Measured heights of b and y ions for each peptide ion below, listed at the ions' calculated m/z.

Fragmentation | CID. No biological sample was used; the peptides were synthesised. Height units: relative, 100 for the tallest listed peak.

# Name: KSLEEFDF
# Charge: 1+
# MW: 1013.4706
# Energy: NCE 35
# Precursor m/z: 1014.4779
|Ion m/z|Abund|assignment|
|---:|---:|---:|
|428.182|2|y3|
|458.261|5|b4|
|557.224|1|y4|
|587.304|15|b5|
|686.267|3|y5|
|734.372|32|b6|
|799.351|4|y6|
|849.399|100|b7|
|886.383|4|y7|

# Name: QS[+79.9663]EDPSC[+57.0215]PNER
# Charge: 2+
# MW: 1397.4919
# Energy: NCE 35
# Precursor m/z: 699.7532
|Ion m/z|Abund|assignment|
|---:|---:|---:|
|304.162|2|y2|
|418.204|1|y3|
|425.107|24|b3|
|430.190|30|y7 2+|
|487.703|6|y8 2+|
|515.257|100|y4|
|540.134|15|b4|
|552.225|1|y9 2+|
|675.288|21|y5|
|724.219|3|b6|
|762.320|5|y6|
|859.373|51|y7|
|884.249|7|b7|
|974.400|6|y8|
|1103.442|1|y9|

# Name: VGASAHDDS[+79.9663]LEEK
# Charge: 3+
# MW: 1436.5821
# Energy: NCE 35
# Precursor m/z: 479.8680
|Ion m/z|Abund|assignment|
|---:|---:|---:|
|147.113|2|y1|
|157.097|6|b2|
|228.134|2|b3|
|259.645|1|y4 2+|
|262.135|2|b6 2+|
|276.155|8|y2|
|319.648|1|b7 2+|
|343.144|1|y5 2+|
|377.162|3|b8 2+|
|386.203|2|b5|
|405.198|2|y3|
|458.171|16|y7 2+|
|460.661|15|b9 2+|
|517.203|1|b10 2+|
|518.282|3|y4|
|523.262|3|b6|
|526.700|4|y8 2+|
|562.219|6|y9 2+|
|581.724|10|b11 2+|
|605.735|18|y10 2+|
|638.289|2|b7|
|641.253|42|y11 2+|
|646.246|3|b12 2+|
|669.764|100|y12 2+|
|685.280|2|y5|
|915.334|1|y7|

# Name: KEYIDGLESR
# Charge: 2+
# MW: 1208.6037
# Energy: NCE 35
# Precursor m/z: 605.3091
|Ion m/z|Abund|assignment|
|---:|---:|---:|
|175.119|3|y1|
|258.145|15|b2|
|262.151|38|y2|
|391.194|8|y3|
|395.209|1|y7 2+|
|410.216|2|b7 2+|
|421.208|12|b3|
|474.737|5|b8 2+|
|476.740|6|y8 2+|
|504.278|8|y4|
|518.253|31|b9 2+|
|534.292|21|b4|
|541.262|15|y9 2+|
|561.299|100|y5|
|649.319|47|b5|
|676.326|69|y6|
|706.341|2|b6|
|789.410|37|y7|
|819.425|32|b7|
|948.467|28|b8|
|952.473|73|y8|
|1035.499|2|b9|
|1081.516|64|y9|

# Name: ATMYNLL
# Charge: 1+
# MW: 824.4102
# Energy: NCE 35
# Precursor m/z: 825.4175
|Ion m/z|Abund|assignment|
|---:|---:|---:|
|359.229|2|y3|
|467.196|4|b4|
|522.292|12|y4|
|581.239|13|b5|
|653.333|8|y5|
|694.323|100|b6|

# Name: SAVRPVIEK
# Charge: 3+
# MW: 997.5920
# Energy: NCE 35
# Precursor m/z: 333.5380
|Ion m/z|Abund|assignment|
|---:|---:|---:|
|159.076|11|b2|
|371.235|7|y6 2+|
|420.769|100|y7 2+|
|456.287|7|y8 2+|

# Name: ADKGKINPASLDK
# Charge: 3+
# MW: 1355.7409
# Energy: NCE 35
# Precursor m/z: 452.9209
|Ion m/z|Abund|assignment|
|---:|---:|---:|
|147.113|18|y1|
|186.598|39|b4 2+|
|187.071|21|b2|
|250.645|4|b5 2+|
|262.140|14|y2|
|307.187|11|b6 2+|
|315.166|11|b3|
|315.676|68|y6 2+|
|364.208|14|b7 2+|
|372.188|14|b4|
|375.224|11|y3|
|412.735|14|b8 2+|
|429.240|100|y8 2+|
|462.256|46|y4|
|491.769|32|b10 2+|
|493.287|7|y9 2+|
|500.283|21|b5|
|521.798|79|y10 2+|
|533.293|18|y5|
|548.311|14|b11 2+|
|585.846|79|y11 2+|
|605.825|64|b12 2+|
|613.367|36|b6|
|630.346|93|y6|
|643.359|25|y12 2+|
|727.410|21|b7|
|744.389|14|y7|
|857.473|11|y8|